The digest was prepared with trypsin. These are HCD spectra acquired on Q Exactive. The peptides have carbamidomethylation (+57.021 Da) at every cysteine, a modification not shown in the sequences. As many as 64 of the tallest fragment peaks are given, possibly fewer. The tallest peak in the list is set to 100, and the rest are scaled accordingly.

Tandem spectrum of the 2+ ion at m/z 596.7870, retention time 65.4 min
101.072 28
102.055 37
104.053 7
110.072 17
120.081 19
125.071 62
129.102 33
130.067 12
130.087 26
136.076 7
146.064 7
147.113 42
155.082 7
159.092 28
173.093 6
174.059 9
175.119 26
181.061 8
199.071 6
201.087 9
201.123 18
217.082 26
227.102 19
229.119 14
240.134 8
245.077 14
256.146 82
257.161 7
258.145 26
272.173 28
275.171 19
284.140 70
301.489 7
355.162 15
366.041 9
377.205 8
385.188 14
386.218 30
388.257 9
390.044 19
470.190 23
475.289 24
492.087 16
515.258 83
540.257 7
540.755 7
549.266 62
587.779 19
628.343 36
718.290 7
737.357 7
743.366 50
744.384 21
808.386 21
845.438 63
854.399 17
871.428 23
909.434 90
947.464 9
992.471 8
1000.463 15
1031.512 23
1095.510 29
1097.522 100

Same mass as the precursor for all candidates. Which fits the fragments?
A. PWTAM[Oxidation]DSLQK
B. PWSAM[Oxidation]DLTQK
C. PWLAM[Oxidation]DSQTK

It is A, PWTAM[Oxidation]DSLQK. Matched b and y ion counts: 11 for A, 5 for B and 4 for C.

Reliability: 99%
Fragment annotation:
- 909.434: y(8)
- 256.146: a(2)
- 284.140: b(2)
- 845.438: y(8)-CH4SO
- 147.113: y(1)
- 129.102: y(1)-H2O
- 1095.510: y(9)
- 101.072: imm(Q)
- 159.092: imm(W)
- 130.087: y(1)-NH3
- 258.145: y(2)-NH3
- 475.289: y(4)
- 1031.512: y(9)-CH4SO
- 808.386: y(7)
- 275.171: y(2)
- 587.779: prec-H2O 2+
- 385.188: b(3)
- 388.257: y(3)
- 104.053: imm(M)
- 257.161: y(2)-H2O
- 718.290: b(6)
- 737.357: y(6)